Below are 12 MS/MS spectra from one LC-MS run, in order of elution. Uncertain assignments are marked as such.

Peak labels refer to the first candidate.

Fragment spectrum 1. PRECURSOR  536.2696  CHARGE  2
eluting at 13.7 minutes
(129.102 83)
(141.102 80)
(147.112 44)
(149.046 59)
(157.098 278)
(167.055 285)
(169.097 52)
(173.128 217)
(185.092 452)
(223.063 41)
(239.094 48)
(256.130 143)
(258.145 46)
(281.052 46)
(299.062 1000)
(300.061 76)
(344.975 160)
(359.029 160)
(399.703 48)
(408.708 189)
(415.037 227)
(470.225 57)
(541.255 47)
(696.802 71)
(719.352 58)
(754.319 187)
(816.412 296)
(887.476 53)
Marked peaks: 147.112 y1 +K, 719.352 y7, 816.412 y8 +P, 408.708 y8²⁺, 185.092 b2 +SP, 256.130 b3 +A, 129.102 y1-H2O, 258.145 y2-H2O, 399.703 y8-H2O²⁺, 157.098 a2, 470.225 int. PATEA
Best hit: SPAPATEAAEK
Est. probability: 0.85
Next best: another sequence or form - 0.15
Neutral mass: 1070.525 Da
Cleavage: one end was not made by the enzyme
Order taken from the database: S1-P2, A5-E10

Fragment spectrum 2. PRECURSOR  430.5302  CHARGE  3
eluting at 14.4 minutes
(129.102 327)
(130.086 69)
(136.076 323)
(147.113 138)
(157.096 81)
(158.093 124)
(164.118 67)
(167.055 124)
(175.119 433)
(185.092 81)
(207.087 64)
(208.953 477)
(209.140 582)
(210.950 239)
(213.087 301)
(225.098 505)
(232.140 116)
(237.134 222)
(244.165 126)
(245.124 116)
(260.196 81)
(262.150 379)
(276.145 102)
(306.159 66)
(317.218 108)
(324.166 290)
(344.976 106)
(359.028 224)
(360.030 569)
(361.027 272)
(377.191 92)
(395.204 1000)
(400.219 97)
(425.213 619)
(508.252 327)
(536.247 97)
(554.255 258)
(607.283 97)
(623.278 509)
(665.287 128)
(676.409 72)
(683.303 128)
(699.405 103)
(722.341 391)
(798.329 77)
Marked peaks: 175.119 y1 +R, 262.150 y2 +S, 425.213 y3 +Y, 554.255 y4 +E, 683.303 y5 +E, 798.329 y6 +D, 225.098 b2 +HS, 324.166 b3 +V, 395.204 b4 +A, 607.283 b6 +PD, 158.093 y1-NH3, 245.124 y2-NH3, 536.247 y4-H2O, 665.287 y5-H2O, 207.087 b2-H2O, 306.159 b3-H2O, 377.191 b4-H2O, 185.092 int. PD-CO, 213.087 int. PD, 136.076 imm. Y
Best hit: HSVAPDEEYSR
Est. probability: 0.99
Neutral mass: 1288.569 Da
Cleavage: one end was not made by the enzyme
Order taken from the database: H1-S2

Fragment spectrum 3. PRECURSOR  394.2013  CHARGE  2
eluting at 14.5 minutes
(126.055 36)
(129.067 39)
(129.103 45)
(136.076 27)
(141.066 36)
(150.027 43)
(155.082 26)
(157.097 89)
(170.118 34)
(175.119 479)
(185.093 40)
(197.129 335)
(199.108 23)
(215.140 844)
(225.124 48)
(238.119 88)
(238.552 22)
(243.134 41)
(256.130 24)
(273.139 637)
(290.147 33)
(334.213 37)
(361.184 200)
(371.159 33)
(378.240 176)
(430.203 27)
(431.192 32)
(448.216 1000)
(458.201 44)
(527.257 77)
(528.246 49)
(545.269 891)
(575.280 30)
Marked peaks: 175.119 y1 +R, 290.147 y2 +D, 361.184 y3 +A, 448.216 y4 +S, 545.269 y5 +P, 273.139 y5²⁺, 243.134 b2 +EL, 430.203 y4-H2O, 431.192 y4-NH3, 527.257 y5-H2O, 528.246 y5-NH3, 225.124 b2-H2O, 215.140 a2, 157.097 int. PS-CO, 185.093 int. PS, 238.119 int. PSA-H2O, 256.130 int. PSA, 371.159 int. PSAD
Best hit: ELPSADR
Est. probability: 0.99
Neutral mass: 786.388 Da
Cleavage: one end was not made by the enzyme
Order taken from the database: E1-L2

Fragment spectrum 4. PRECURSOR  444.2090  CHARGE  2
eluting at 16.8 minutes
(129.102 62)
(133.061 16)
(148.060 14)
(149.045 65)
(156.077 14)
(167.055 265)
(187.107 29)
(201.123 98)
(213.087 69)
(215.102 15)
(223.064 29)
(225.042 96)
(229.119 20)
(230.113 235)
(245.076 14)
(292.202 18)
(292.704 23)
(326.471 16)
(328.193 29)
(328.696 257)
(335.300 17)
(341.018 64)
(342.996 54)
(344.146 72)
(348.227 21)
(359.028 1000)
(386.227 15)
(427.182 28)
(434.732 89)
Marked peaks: 133.061 y1 +N, 230.113 y2 +P, 229.119 b2 +VE, 344.146 b3 +D, 213.087 y2-NH3, 201.123 a2
Best hit: VEDVTNPN
Est. probability: 0.95
Neutral mass: 886.403 Da
Cleavage: one end was not made by the enzyme
Order taken from the database: V1-E2, V4-N6

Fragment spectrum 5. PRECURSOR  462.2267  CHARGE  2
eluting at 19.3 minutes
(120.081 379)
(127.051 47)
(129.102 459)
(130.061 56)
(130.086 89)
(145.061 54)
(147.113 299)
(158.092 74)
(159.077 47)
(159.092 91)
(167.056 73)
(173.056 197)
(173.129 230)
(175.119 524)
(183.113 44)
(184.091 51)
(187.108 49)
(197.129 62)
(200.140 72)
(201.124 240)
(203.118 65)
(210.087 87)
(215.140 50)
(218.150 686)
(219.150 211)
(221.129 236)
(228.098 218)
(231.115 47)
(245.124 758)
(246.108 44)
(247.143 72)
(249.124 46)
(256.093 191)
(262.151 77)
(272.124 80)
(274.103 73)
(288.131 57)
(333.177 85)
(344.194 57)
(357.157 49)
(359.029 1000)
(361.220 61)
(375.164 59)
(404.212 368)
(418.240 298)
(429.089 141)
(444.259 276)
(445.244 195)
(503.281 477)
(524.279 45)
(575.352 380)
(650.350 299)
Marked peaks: 147.113 y1 +K, 218.150 y2 +A, 333.177 y3 +D, 404.212 y4 +A, 503.281 y5 +V, 650.350 y6 +F, 173.056 b2 +DG, 274.103 b3 +T, 129.102 y1-H2O, 130.086 y1-NH3, 200.140 y2-H2O, 201.124 y2-NH3, 256.093 b3-H2O, 145.061 a2, 246.108 a3, 120.081 imm. F
Best hit: DGTFVADAK
Est. probability: 0.99
Neutral mass: 922.439 Da
Cleavage: one end was not made by the enzyme
Order taken from the database: D1-G2

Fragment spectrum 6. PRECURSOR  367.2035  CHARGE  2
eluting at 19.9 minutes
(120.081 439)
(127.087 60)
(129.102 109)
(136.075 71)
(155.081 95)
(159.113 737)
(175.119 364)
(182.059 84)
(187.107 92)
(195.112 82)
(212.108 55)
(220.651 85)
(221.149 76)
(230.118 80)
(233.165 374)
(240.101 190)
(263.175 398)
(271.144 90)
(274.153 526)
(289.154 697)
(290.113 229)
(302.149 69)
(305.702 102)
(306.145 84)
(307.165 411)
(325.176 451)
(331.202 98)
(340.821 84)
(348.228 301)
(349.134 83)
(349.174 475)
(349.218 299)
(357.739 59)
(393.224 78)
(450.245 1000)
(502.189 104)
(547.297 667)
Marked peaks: 175.119 y1 +R, 393.224 y3 +FA, 450.245 y4 +G, 547.297 y5 +P, 274.153 y5²⁺, 187.107 b2 +SV, 159.113 a2, 127.087 int. PG-CO, 155.081 int. PG, 302.149 int. PGF, 120.081 imm. F
Best hit: SVPGFAR
Est. probability: 0.90
Neutral mass: 732.392 Da
Cleavage: one end was not made by the enzyme
Order taken from the database: S1-V2, F5-A6

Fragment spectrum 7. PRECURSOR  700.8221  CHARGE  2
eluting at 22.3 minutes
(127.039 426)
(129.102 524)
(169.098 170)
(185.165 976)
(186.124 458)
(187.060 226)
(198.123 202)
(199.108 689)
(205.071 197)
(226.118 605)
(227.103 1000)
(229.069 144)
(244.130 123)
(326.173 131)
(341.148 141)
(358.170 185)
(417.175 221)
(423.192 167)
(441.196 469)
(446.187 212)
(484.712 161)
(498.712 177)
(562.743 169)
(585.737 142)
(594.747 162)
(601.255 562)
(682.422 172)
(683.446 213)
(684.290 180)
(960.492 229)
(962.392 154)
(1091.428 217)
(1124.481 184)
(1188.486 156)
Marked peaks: 417.175 y4, 601.255 y6 +PS, 962.392 y9 +VDM[+15.9949], 1091.428 y10 +E, 1188.486 y11 +P, 594.747 y11²⁺, 1124.481 y11-CH4SO, 562.743 y11-CH4SO²⁺, 585.737 y11-H2O²⁺, 185.165 a2, 326.173 int. PEV, 441.196 int. PEVD
Best hit: VIPEVDM[+15.9949]PSHSSS
Est. probability: 0.90
Neutral mass: 1399.630 Da
Cleavage: one end was not made by the enzyme
Order taken from the database: V1-I2, V5-M7, P8-S9, H10-S13

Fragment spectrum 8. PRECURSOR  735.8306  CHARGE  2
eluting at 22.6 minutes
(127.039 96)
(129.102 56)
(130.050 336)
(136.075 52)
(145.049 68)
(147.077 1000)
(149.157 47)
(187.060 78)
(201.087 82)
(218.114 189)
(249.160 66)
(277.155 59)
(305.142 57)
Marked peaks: 147.077 y1 +Q, 218.114 y2 +A, 305.142 y3 +S, 277.155 b2 +IY, 130.050 y1-NH3, 201.087 y2-NH3, 249.160 a2, 136.075 imm. Y
Best hit: IYDQTNGGM[+15.9949]AVSAQ
Est. probability: 0.65
Next best: another sequence or form - 0.35
Neutral mass: 1469.647 Da

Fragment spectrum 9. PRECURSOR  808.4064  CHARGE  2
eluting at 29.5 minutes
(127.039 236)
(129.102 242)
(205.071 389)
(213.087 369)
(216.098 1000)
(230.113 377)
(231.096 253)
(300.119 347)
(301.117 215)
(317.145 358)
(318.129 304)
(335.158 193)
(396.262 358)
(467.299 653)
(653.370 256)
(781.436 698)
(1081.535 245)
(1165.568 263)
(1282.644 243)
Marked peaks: 335.158 y3 +SQT, 396.262 b4, 467.299 b5 +A, 653.370 b6 +W, 781.436 b7 +Q, 1081.535 b10 +QGD, 230.113 y2-H2O, 231.096 y2-NH3, 317.145 y3-H2O, 318.129 y3-NH3, 1165.568 b11-NH3, 216.098 int. SQ, 301.117 int. QGD
Best hit: KGPIAWQQGDTVSQT
Est. probability: 0.90
Neutral mass: 1614.798 Da
Cleavage: one end was not made by the enzyme
Order taken from the database: K1-I4, Q8-D10, T11-V12, S13-T15

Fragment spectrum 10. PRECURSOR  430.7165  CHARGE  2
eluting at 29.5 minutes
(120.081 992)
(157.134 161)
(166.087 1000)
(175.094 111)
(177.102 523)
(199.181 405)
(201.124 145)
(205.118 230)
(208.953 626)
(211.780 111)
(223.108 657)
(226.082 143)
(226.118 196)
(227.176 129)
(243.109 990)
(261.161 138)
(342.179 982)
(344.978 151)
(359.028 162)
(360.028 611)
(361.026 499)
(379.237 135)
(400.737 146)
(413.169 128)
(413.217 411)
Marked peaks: 166.087 y1 +F, 223.108 y2 +G, 243.109 b2 +NQ, 342.179 b3 +V, 413.217 b4 +A, 226.082 b2-NH3, 226.118 int. PQ, 120.081 imm. F
Best hit: NQVAPQGF
Est. probability: 0.98
Neutral mass: 859.418 Da
Cleavage: one end was not made by the enzyme
Order taken from the database: N1-Q2, P5-Q6

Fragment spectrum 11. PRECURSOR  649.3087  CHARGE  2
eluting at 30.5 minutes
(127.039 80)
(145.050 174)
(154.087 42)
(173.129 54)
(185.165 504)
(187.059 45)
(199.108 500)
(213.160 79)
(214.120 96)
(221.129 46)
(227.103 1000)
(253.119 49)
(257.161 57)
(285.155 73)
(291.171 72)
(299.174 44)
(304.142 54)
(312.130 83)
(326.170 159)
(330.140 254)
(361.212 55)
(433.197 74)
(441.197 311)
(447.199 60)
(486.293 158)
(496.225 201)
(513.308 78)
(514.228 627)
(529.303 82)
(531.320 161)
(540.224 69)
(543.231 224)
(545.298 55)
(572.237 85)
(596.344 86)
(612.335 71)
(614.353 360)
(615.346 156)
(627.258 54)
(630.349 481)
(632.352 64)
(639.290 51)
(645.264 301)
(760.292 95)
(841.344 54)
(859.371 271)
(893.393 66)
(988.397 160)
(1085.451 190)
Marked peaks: 330.140 y3 +HSS, 514.228 y5 +PS, 645.264 y6 +M, 760.292 y7 +D, 859.371 y8 +V, 988.397 y9 +E, 1085.451 y10 +P, 543.231 y10²⁺, 213.160 b2 +VI, 312.130 y3-H2O, 627.258 y6-H2O, 841.344 y8-H2O, 185.165 a2, 326.170 int. PEV, 441.197 int. PEVD, 572.237 int. PEVDM
Best hit: VIPEVDMPSHSS
Est. probability: 0.99
Neutral mass: 1296.603 Da
Cleavage: one end was not made by the enzyme
Order taken from the database: V1-I2, P8-S9, H10-S12

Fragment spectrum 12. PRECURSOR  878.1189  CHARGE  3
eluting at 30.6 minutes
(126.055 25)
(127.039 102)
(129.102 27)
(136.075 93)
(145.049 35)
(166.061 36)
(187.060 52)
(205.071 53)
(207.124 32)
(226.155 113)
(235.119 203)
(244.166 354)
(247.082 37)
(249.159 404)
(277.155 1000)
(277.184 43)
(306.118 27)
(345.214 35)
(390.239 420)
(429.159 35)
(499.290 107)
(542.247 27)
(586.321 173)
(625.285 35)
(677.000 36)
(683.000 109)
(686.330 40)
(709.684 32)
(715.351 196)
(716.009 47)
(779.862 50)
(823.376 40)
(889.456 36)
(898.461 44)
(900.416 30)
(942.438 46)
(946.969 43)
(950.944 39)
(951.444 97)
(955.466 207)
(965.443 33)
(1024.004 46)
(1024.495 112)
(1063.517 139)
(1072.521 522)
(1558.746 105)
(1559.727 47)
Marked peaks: 244.166 y2 +PK, 345.214 y3 +T, 499.290 y5 +PG, 586.321 y6 +S, 955.466 y19²⁺, 1072.521 y21²⁺ +PH, 277.155 b2 +IY, 390.239 b3 +L, 889.456 b16²⁺, 1024.004 b19²⁺ +GPD, 129.102 y1-H2O, 226.155 y2-H2O, 951.444 y10-H2O, 1063.517 y21-H2O²⁺, 249.159 a2, 207.124 int. PH-CO, 235.119 int. PH, 136.075 imm. Y
Best hit: IYLVPHDASETARPINGPDSPGTPK
Est. probability: 0.90
Neutral mass: 2631.335 Da
Cleavage: one end was not made by the enzyme
Order taken from the database: I1-Y2, P5-H6, D7-N16, G17-D19, P21-G22, P24-K25

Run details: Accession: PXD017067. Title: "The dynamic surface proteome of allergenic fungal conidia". The study profiles surface-exposed and secreted proteins of allergenic fungal conidia by trypsin shaving, comparing the Aspergillus fumigatus surface proteome across growth temperatures and germination stages, and extends the comparison to Alternaria alternata, Penicillium rubens and Cladosporium herbarum. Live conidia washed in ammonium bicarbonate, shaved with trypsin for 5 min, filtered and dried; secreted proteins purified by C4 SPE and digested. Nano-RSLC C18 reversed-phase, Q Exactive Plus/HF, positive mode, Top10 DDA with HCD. Sample details: material: resting conidia. The protease used was trypsin.